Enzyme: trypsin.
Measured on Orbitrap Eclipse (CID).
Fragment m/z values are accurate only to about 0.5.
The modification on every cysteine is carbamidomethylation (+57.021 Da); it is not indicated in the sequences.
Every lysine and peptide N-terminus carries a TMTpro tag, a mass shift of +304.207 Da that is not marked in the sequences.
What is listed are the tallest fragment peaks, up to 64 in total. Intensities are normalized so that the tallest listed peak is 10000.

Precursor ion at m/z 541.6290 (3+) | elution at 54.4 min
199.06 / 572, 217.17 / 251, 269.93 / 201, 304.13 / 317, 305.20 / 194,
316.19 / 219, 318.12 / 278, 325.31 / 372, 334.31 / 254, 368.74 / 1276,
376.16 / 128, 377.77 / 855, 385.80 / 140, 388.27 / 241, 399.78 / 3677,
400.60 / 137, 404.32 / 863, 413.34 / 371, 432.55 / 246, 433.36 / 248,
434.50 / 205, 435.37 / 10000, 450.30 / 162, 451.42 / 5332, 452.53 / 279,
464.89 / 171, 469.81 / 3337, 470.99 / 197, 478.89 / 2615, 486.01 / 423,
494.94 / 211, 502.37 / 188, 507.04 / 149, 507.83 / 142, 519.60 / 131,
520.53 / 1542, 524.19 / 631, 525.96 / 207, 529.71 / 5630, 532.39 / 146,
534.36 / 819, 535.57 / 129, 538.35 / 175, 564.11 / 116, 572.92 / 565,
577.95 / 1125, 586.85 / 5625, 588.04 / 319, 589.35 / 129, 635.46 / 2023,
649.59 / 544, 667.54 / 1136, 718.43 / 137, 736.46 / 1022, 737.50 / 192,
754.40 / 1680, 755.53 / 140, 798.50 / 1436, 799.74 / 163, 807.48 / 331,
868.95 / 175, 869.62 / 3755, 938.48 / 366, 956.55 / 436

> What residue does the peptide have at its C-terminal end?
K (lysine).

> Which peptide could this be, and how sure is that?
AMQYASESK - 99%

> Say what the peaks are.
451.42 -> y1+; 269.93 -> y2++; 667.54 -> y3+; 334.31 -> y3++; 754.40 -> y4+; 377.77 -> y4++; 413.34 -> y5++; 494.94 -> y6++; 635.46 -> b3+; 798.50 -> b4+; 399.78 -> b4++; 869.62 -> b5+; 435.37 -> b5++; 956.55 -> b6+; 478.89 -> b6++; 586.85 -> b8++; 433.36 -> y1-H2O+; 520.53 -> y2-H2O+; 368.74 -> y4-H2O++; 404.32 -> y5-H2O++; 469.81 -> b6-H2O++; 534.36 -> b7-H2O++; 577.95 -> b8-H2O++; 452.53 -> y1+ 13C; 755.53 -> y4+ 13C

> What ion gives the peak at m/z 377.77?
The peak at m/z 377.77 is the ion y4++, which here means the last 4 residues (SESK), charge 2+.

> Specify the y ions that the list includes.
y1, y2, y3, y4, y5 and y6.

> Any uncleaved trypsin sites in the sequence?
Missed cleavages: none.

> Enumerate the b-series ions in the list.
b3, b4, b5, b6 and b8.